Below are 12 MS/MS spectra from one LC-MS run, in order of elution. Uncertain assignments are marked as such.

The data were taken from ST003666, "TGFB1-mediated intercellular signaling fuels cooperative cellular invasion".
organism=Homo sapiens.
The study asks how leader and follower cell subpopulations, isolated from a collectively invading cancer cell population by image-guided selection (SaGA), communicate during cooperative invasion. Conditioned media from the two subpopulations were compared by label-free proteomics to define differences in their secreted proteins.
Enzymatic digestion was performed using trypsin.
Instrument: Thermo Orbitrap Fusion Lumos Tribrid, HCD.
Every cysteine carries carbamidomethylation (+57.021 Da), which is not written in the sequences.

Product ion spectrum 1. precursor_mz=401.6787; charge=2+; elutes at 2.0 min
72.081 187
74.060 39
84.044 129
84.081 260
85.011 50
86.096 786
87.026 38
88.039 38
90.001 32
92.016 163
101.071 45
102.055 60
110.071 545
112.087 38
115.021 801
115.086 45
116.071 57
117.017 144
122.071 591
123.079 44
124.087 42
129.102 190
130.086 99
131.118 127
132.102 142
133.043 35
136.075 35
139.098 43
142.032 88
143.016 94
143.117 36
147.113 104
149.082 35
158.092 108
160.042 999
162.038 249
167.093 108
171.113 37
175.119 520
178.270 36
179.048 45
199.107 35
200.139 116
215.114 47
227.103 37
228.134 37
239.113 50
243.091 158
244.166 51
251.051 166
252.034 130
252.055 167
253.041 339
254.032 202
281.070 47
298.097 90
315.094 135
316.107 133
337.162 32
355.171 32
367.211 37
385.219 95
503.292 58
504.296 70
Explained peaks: none made
Rank 1: unknown

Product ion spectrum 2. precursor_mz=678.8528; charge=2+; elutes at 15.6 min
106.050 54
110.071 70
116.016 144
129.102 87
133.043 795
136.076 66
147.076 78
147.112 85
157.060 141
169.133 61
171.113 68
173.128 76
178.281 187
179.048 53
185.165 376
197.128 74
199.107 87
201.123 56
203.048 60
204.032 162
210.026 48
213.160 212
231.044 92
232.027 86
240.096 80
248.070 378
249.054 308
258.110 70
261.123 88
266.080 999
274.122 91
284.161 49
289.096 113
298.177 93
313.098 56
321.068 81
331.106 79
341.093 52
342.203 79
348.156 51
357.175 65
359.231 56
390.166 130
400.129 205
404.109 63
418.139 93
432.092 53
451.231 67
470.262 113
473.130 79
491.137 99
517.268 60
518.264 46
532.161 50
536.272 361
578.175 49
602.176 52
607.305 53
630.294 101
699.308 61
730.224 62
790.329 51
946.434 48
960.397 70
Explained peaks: 147.076 -> y1, 517.268 -> y5, 946.434 -> y9, 199.107 -> b2, 298.177 -> b3, 171.113 -> a2
Rank 1: TPVIDADKPVSSQ (outside chance)

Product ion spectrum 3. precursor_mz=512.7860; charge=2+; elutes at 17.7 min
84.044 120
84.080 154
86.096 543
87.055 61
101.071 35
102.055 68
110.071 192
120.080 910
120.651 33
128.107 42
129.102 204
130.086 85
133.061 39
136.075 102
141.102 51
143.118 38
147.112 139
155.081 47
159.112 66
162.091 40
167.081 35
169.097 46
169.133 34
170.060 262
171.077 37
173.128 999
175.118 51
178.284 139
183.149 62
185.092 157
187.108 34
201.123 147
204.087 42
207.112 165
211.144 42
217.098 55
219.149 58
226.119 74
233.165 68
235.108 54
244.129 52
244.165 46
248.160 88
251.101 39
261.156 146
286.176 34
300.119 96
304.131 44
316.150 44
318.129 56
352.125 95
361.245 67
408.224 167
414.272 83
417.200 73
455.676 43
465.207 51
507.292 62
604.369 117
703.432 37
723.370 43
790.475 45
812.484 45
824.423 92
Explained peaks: 147.112 -> y1, 248.160 -> y2, 361.245 -> y3, 604.369 -> y6, 703.432 -> y7, 790.475 -> y8, 235.108 -> b2, 129.102 -> y1-18, 130.086 -> y1-17, 217.098 -> b2-18, 304.131 -> b3-18, 207.112 -> a2, 226.119 -> internal SVG-18, 244.129 -> internal SVG, 84.080 -> imm K-17, 86.096 -> imm L/I, 120.080 -> imm F
Rank 1: FSSVGSVITK (probable)

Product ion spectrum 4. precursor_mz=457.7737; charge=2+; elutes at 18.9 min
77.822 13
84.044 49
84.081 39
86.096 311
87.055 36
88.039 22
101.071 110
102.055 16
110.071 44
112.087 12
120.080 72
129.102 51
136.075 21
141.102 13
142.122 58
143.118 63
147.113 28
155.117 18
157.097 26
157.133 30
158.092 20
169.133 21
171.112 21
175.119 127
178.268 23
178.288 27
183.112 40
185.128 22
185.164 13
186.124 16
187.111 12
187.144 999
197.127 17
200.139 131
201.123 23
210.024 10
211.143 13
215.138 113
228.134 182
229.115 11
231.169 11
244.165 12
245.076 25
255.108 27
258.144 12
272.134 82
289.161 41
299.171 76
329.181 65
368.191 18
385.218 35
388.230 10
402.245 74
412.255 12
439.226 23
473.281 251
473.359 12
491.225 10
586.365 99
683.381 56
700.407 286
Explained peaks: 175.119 -> y1, 289.161 -> y2, 402.245 -> y3, 473.281 -> y4, 586.365 -> y5, 700.407 -> y6, 215.138 -> b2, 329.181 -> b3, 158.092 -> y1-17, 272.134 -> y2-17, 385.218 -> y3-17, 683.381 -> y6-17, 197.127 -> b2-18, 187.144 -> a2, 157.133 -> internal IA-28, 185.128 -> internal IA, 200.139 -> internal IN-28, 228.134 -> internal IN, 299.171 -> internal NIA, 412.255 -> internal INIA, 86.096 -> imm L/I, 87.055 -> imm N, 112.087 -> imm R-17
Rank 1: TINIALNR (secure)

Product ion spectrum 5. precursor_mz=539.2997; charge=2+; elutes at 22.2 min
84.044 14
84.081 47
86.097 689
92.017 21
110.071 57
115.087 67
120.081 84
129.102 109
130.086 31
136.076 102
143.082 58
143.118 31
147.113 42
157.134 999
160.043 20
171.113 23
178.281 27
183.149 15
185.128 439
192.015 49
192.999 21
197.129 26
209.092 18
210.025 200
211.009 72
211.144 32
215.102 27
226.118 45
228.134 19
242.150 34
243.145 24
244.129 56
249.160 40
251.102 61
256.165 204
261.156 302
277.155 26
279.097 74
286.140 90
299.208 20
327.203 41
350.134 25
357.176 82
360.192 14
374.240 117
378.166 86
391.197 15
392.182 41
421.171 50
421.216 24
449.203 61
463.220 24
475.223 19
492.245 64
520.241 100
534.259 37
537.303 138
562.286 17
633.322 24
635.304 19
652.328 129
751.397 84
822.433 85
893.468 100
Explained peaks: 147.113 -> y1, 261.156 -> y2, 374.240 -> y3, 537.303 -> y4, 652.328 -> y5, 751.397 -> y6, 822.433 -> y7, 893.468 -> y8, 185.128 -> b2, 256.165 -> b3, 327.203 -> b4, 129.102 -> y1-18, 130.086 -> y1-17, 243.145 -> y2-18, 244.129 -> y2-17, 635.304 -> y5-17, 157.134 -> a2, 299.208 -> a4, 115.087 -> internal AA-28, 143.082 -> internal AA, 143.118 -> internal AV-28, 171.113 -> internal AV, 215.102 -> internal VD, 228.134 -> internal IN, 242.150 -> internal AAV, 249.160 -> internal YI-28, 251.102 -> internal DY-28, 277.155 -> internal YI, 279.097 -> internal DY, 286.140 -> internal AVD, 357.176 -> internal AAVD, 378.166 -> internal VDY, 391.197 -> internal YIN, 392.182 -> internal DYI, 449.203 -> internal AVDY, 84.081 -> imm K-17, 86.097 -> imm L/I, 136.076 -> imm Y
Rank 1: ALAAVDYINK (secure)

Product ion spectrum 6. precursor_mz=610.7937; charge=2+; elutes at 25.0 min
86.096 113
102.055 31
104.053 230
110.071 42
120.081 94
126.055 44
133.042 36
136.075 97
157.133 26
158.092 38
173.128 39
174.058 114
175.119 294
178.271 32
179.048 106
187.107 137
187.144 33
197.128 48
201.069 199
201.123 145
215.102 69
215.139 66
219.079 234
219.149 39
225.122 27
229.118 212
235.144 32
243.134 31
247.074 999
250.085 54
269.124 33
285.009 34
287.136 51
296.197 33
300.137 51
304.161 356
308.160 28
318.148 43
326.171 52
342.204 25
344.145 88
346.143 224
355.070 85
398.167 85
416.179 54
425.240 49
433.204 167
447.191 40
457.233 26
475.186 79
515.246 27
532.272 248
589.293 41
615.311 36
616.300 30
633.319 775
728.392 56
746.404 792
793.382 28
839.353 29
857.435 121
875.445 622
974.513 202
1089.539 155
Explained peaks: 175.119 -> y1, 304.161 -> y2, 433.204 -> y3, 532.272 -> y4, 633.319 -> y5, 746.404 -> y6, 875.445 -> y7, 974.513 -> y8, 1089.539 -> y9, 247.074 -> b2, 346.143 -> b3, 475.186 -> b4, 158.092 -> y1-17, 287.136 -> y2-17, 416.179 -> y3-17, 515.246 -> y4-17, 615.311 -> y5-18, 308.160 -> y5-18^2, 728.392 -> y6-18, 857.435 -> y7-18, 219.079 -> a2, 318.148 -> a3, 447.191 -> a4, 173.128 -> internal TV-28, 187.107 -> internal DV-28, 187.144 -> internal LT-28, 197.128 -> internal LT-18, 201.123 -> internal TV, 215.102 -> internal DV, 215.139 -> internal LT, 225.122 -> internal EL-18, 229.118 -> internal VE, 243.134 -> internal EL, 342.204 -> internal VEL, 344.145 -> internal DVE, 86.096 -> imm L/I, 102.055 -> imm E, 104.053 -> imm M
Rank 1: MDVELTVEER (secure)

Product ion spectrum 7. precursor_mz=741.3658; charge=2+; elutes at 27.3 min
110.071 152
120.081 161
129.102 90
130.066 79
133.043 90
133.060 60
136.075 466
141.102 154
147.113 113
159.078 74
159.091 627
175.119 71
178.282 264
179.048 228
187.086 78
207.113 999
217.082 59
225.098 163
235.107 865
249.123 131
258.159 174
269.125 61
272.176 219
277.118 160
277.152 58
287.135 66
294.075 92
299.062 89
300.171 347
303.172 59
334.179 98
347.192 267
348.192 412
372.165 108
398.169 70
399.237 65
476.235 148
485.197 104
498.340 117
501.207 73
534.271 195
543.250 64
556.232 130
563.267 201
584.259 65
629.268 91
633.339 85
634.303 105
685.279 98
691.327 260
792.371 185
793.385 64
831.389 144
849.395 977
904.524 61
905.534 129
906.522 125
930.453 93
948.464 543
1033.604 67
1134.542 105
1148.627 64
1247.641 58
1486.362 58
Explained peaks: 147.113 -> y1, 347.192 -> y3, 476.235 -> y4, 563.267 -> y5, 634.303 -> y6, 691.327 -> y7, 792.371 -> y8, 849.395 -> y9, 948.464 -> y10, 1134.542 -> y11, 235.107 -> b2, 348.192 -> b3, 534.271 -> b4, 633.339 -> b5, 129.102 -> y1-18, 831.389 -> y9-18, 930.453 -> y10-18, 207.113 -> a2, 159.078 -> internal GT, 217.082 -> internal SE, 272.176 -> internal LW-28, 287.135 -> internal GTGA, 300.171 -> internal LW, 399.237 -> internal LWV, 136.075 -> imm Y, 159.091 -> imm W
Rank 1: AYLWVGTGASEAEK (secure)

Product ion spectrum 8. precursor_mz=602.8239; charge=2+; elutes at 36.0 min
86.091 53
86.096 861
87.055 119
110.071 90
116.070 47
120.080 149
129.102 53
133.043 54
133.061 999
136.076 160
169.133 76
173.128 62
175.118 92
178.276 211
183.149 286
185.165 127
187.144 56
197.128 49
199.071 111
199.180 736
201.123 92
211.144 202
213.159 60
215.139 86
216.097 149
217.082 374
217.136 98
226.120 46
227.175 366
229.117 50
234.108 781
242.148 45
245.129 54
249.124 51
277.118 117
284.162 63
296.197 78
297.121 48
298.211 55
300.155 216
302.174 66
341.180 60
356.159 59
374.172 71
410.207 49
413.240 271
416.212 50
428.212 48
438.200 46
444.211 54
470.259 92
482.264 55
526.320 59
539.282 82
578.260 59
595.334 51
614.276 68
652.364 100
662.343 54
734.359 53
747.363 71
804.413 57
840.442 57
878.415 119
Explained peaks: 133.061 -> y1, 234.108 -> y2, 227.175 -> b2, 298.211 -> b3, 413.240 -> b4, 526.320 -> b5, 216.097 -> y2-18, 217.082 -> y2-17, 416.212 -> y4-18, 652.364 -> b7-18, 840.442 -> b9-18, 199.180 -> a2, 173.128 -> internal SI-28, 187.144 -> internal IT-28, 197.128 -> internal IT-18, 201.123 -> internal SI, 215.139 -> internal IT, 229.117 -> internal DL, 300.155 -> internal IAD, 86.096 -> imm L/I, 87.055 -> imm N
Rank 1: LIADLGSTSITN (secure)

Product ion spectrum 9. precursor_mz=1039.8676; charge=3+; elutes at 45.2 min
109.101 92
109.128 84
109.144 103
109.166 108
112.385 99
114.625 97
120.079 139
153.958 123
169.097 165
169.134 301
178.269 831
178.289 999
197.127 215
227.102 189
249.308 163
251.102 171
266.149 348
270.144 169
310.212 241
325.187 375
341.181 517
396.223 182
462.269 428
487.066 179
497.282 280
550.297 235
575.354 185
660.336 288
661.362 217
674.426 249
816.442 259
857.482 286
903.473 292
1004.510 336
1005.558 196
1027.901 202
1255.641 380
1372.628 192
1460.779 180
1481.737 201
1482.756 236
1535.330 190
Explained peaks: 341.181 -> y4, 497.282 -> y5, 660.336 -> y6, 816.442 -> y8, 903.473 -> y9, 1004.510 -> y10, 270.144 -> b3, 1255.641 -> y13-64, 1481.737 -> y15-64, 550.297 -> b6-18, 266.149 -> internal APP, 310.212 -> internal PVI, 325.187 -> internal PVQ, 396.223 -> internal APVQ, 462.269 -> internal PPAPV, 575.354 -> internal PPAPVI
Rank 1: TAPVQAPPAPVIVTETPEPAM(ox)TSGVYRPPGA (uncertain)

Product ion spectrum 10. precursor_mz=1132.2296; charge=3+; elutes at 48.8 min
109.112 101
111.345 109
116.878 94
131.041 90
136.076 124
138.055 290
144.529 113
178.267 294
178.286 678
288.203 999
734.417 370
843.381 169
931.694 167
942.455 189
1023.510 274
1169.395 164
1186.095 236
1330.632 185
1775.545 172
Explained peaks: 288.203 -> y2, 734.417 -> y6, 1023.510 -> y9, 1186.095 -> b21^2, 1330.632 -> b24^2
Rank 1: ETTRPFSNECLGTTRPVVPIDSSDFALDIR picked at isotope +1 (uncertain)

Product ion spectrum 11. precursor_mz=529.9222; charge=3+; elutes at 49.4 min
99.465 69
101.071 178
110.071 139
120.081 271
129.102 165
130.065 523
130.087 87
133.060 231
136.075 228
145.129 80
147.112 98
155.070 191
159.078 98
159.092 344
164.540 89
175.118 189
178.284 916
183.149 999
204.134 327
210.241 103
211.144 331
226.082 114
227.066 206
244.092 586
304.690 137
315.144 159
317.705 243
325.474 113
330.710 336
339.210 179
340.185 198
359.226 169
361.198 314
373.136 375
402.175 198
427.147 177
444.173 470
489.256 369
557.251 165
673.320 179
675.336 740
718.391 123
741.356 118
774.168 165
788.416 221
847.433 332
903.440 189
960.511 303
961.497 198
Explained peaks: 175.118 -> y1, 361.198 -> y2, 489.256 -> y3, 675.336 -> y4, 788.416 -> y5, 903.440 -> y6, 244.092 -> b2, 373.136 -> b3, 444.173 -> b4, 557.251 -> b5, 226.082 -> b2-18, 227.066 -> b2-17, 427.147 -> b4-17, 101.071 -> imm Q, 159.092 -> imm W
Rank 1: DQEAIQDLWQWR (secure)

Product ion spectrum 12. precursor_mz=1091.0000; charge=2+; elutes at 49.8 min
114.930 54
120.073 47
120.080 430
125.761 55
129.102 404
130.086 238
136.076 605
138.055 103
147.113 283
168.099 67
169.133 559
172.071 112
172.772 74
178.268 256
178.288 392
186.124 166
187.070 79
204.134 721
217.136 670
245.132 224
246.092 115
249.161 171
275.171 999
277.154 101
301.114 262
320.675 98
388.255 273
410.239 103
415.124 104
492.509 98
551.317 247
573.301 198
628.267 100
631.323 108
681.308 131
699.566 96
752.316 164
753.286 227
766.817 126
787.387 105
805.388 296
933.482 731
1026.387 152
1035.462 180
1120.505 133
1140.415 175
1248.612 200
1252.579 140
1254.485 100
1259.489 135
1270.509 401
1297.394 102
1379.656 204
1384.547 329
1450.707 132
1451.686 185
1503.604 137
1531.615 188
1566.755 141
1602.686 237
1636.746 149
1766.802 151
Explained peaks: 147.113 -> y1, 204.134 -> y2, 275.171 -> y3, 388.255 -> y4, 551.317 -> y5, 1248.612 -> y12, 1379.656 -> y13, 1450.707 -> y14, 245.132 -> b2, 1270.509 -> b12, 1384.547 -> b14, 1531.615 -> b15, 129.102 -> y1-18, 130.086 -> y1-17, 186.124 -> y2-18, 217.136 -> a2, 172.071 -> internal NG, 187.070 -> internal GE, 246.092 -> internal MN, 249.161 -> internal YI-28, 277.154 -> internal YI, 301.114 -> internal NGE, 120.080 -> imm F, 136.076 -> imm Y
Rank 1: IMNGEADAMSLDGGFVYIAGK plus a sodium ion in place of a proton (+21.982 Da), site not determined (probable)